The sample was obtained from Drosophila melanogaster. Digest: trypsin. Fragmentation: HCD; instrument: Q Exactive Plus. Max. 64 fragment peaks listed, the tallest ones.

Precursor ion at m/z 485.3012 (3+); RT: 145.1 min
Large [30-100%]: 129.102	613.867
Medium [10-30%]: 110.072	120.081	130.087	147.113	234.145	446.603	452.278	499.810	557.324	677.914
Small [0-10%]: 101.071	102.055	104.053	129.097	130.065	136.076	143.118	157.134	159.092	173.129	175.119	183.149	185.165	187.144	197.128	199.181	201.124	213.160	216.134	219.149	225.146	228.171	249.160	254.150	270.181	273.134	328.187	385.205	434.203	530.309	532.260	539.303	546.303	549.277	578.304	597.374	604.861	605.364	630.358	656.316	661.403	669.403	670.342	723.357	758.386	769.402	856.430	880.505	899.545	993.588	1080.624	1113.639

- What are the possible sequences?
  VKLDVLRPWISK, 99%

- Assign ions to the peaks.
  147.113 = y1+; 234.145 = y2+; 630.358 = y5+; 899.545 = y7+; 499.810 = y8++; 1113.639 = y9+; 557.324 = y9++; 613.867 = y10++; 677.914 = y11++; 452.278 = y11+++; 228.171 = b2+; 129.102 = y1-H2O+; 130.087 = y1-NH3+; 216.134 = y2-H2O+; 604.861 = y10-H2O++; 669.403 = y11-NH3++; 328.187 = int. LDV; 159.092 = immonium W